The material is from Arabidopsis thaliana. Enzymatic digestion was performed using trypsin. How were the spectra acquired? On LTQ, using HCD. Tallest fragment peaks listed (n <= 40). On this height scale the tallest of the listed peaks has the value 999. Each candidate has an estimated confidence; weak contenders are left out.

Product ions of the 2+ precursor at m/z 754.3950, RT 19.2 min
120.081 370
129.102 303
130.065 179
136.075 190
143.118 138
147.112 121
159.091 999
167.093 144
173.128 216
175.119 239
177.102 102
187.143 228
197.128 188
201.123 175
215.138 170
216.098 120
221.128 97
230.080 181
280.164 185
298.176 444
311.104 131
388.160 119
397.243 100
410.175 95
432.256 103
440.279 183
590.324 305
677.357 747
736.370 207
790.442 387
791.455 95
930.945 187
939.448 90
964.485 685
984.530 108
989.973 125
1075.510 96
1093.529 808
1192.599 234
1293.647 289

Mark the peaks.
y10 = 1093.529; y7 = 677.357; y9 = 964.485; b3-H2O = 298.176; y8 = 790.442; y6 = 590.324; y12 = 1293.647; y1 = 175.119; y11 = 1192.599; a2 = 187.143; int TV-CO = 173.128; b2-H2O = 197.128; int TV = 201.123; b2 = 215.138; int GTG = 216.098; y4 = 432.256; b4-H2O = 397.243; y10-H2O = 1075.510

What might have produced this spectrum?
ITTVEC(+71.04)LSGTGSLR, 90%

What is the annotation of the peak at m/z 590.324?
That's y6 at m/z 590.324, in other words the last 6 residues (GTGSLR), charge 1+.